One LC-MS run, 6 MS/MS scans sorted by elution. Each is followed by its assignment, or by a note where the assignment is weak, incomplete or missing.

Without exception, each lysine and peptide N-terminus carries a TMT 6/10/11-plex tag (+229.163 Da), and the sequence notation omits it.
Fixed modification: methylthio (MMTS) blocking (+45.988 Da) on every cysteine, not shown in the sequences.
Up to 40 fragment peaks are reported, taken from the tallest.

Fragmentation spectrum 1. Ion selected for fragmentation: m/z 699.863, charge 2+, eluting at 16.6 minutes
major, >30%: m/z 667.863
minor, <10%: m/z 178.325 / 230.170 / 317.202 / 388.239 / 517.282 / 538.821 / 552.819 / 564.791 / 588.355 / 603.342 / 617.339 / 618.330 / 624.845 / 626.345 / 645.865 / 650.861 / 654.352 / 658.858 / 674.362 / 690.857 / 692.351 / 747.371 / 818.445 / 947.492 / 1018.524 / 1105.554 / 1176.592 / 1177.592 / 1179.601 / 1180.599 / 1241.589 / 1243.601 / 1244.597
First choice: SAETEKEM[+15.9949] [90%]
Mods: oxidation on M8
Formula: C52[13C]8H101N11[15N]2O22S
What each peak is: 230.170 tag ion | 317.202 b1 | 388.239 b2 | 517.282 b3 | 552.819 b6++ | 588.355 y3-CH4SO | 617.339 b7++ | 618.330 b4 | 667.863 parent-CH4SO++ | 690.857 parent-H2O++ | 747.371 b5 | 818.445 y5-CH4SO | 947.492 y6-CH4SO | 1018.524 y7-CH4SO

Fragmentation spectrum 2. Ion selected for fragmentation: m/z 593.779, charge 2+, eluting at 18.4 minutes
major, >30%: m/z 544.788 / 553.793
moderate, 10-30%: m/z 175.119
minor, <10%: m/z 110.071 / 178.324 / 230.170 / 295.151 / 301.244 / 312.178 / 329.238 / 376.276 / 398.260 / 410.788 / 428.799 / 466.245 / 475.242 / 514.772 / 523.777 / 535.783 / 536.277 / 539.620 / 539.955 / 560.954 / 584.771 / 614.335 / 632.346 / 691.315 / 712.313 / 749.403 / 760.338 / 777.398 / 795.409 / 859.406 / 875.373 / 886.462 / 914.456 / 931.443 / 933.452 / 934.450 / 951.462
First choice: VS[+79.9663]SEYHR [99%]
Mods: phosphorylation on S2
Formula: C45[13C]4H77N13[15N]O18P
Protein: Histidine rich calcium binding protein (Hrc, G5E8J6)
Organism: Mus musculus
What each peak is: 110.071 imm. H | 175.119 y1 | 230.170 tag ion | 295.151 y2-NH3 | 301.244 a1 | 312.178 y2 | 329.238 b1 | 398.260 b2-H3PO4 | 475.242 y3 | 544.788 parent-H3PO4++ | 584.771 parent-H2O++ | 614.335 b4-H3PO4 | 691.315 y5 | 712.313 b4 | 760.338 y6-H3PO4 | 777.398 b5-H3PO4 | 875.373 b5 | 914.456 b6-H3PO4

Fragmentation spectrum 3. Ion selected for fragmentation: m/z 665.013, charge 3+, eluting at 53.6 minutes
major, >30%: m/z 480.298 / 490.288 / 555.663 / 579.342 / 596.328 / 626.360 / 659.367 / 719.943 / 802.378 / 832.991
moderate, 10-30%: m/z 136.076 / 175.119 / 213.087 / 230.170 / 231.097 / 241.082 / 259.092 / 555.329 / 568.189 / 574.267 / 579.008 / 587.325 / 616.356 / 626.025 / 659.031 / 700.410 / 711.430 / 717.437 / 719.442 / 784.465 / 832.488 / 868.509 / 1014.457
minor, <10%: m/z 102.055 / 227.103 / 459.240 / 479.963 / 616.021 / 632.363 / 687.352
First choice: GGDDLDPN[+0.9840]YVLSSRVR [90%]
Mods: deamidation on N8
Formula: C82[13C]4H138N23[15N]O30
What each peak is: 136.076 imm. Y | 175.119 y1 | 230.170 tag ion | 459.240 b3 | 490.288 y8++ | 574.267 b4 | 587.325 y5-NH3 | 596.328 y10++ | 687.352 b5 | 700.410 y6-NH3 | 717.437 y6 | 802.378 b6 | 1014.457 b8

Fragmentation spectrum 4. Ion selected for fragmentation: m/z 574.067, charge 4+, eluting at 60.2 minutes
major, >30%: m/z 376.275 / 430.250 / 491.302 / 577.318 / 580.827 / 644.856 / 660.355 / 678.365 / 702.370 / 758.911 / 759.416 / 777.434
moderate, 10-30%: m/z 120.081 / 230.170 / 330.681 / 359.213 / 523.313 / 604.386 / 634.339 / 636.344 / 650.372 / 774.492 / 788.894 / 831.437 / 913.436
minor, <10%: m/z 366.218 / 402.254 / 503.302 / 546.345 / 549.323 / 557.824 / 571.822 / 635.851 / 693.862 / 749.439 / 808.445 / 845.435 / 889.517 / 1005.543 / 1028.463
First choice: EAFTVIDQN[+0.9840]RDGIIDK [90%]; alternatively EAFTVIDQ[+0.9840]NRDGIIDK [10%]
Mods: deamidation on N9
Formula: C95[13C]8H167N23[15N]2O33
What each peak is, taking the likeliest candidate: 120.081 imm. F | 230.170 tag ion | 359.213 b1 | 376.275 y1 | 402.254 a2 | 430.250 b2 | 491.302 y2 | 523.313 y7++ | 549.323 a3 | 571.822 y8-H2O++ | 577.318 b3 | 580.827 y8++ | 604.386 y3 | 635.851 y9-H2O++ | 636.344 y9-NH3++ | 644.856 y9++ | 650.372 a4 | 660.355 b4-H2O | 678.365 b4 | 693.862 b10-H2O++ | 702.370 y10++ | 749.439 a5 | 758.911 y11++ | 759.416 b5-H2O | 774.492 y5 | 777.434 b5 | 788.894 b12++ | 808.445 y12++ | 845.435 b13++ | 889.517 y6 | 1005.543 b7

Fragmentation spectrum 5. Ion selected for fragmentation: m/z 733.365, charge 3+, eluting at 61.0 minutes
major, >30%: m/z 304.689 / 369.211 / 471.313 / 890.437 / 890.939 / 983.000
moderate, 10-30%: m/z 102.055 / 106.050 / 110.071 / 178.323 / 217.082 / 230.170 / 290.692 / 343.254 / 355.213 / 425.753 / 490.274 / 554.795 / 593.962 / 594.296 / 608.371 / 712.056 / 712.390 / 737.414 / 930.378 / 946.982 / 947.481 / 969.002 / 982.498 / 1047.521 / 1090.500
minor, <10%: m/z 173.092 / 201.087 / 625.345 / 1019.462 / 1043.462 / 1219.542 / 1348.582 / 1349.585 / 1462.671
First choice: IQHELEEAEERADIAES [50%]; alternatively LQHELEEAEERADIAES [50%]
What each peak is, taking the likeliest candidate: 102.055 imm. E | 106.050 y1 | 110.071 imm. H | 173.092 int EA-CO | 201.087 int EA | 217.082 y2-H2O | 230.170 tag ion | 304.689 b3++ | 343.254 b1 | 369.211 b4++ | 425.753 b5++ | 471.313 b2 | 490.274 b6++ | 554.795 b7++ | 608.371 b3 | 737.414 b4 | 946.982 b14++ | 947.481 b14++ isotope | 982.498 b15++ | 1019.462 y9 | 1090.500 y10 | 1219.542 y11 | 1348.582 y12 | 1349.585 y12 isotope

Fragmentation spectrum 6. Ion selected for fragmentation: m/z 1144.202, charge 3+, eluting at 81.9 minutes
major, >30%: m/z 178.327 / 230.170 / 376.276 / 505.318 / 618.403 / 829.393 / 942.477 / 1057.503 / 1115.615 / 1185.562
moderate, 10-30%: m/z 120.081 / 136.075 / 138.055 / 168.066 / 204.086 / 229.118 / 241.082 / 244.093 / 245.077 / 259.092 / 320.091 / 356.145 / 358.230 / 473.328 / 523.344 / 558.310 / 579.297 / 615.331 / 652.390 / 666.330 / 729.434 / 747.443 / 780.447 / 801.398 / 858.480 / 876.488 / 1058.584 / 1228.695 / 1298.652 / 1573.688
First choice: YGESYLDQILN[+0.9840]GM[+15.9949]DEELGS[+79.9663]LEELEK via the M+1 peak [80%]; alternatively YGESYLDQILNGM[+15.9949]DEELGS[+79.9663]LEELEK via the M+2 peak [5%]
Protein: Ankyrin-1 (Ank1, Q02357)
Organism: Mus musculus
What each peak is, taking the likeliest candidate: 136.075 imm. Y | 229.118 int LD | 230.170 tag ion | 241.082 int EE-H2O | 244.093 int DQ | 245.077 int DE | 259.092 int EE | 320.091 int N[+0.9840]GM[+15.9949] | 376.276 y1 | 505.318 y2 | 558.310 y8-H3PO4++ | 579.297 b3 | 618.403 y3 | 666.330 b4 | 729.434 y4-H2O | 747.443 y4 | 801.398 a5 | 829.393 b5 | 858.480 y5-H2O | 876.488 y5 | 942.477 b6 | 1057.503 b7 | 1058.584 y7-H3PO4 | 1115.615 y8-H3PO4 | 1185.562 b8 | 1228.695 y9-H3PO4 | 1298.652 b9

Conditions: Sampled organism(s): Mus musculus. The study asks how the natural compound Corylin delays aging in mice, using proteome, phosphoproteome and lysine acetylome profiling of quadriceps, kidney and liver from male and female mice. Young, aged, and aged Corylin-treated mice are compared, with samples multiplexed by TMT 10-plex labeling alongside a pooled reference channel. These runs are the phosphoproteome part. Enzyme: trypsin. The mass spectrometer was Orbitrap Fusion Lumos.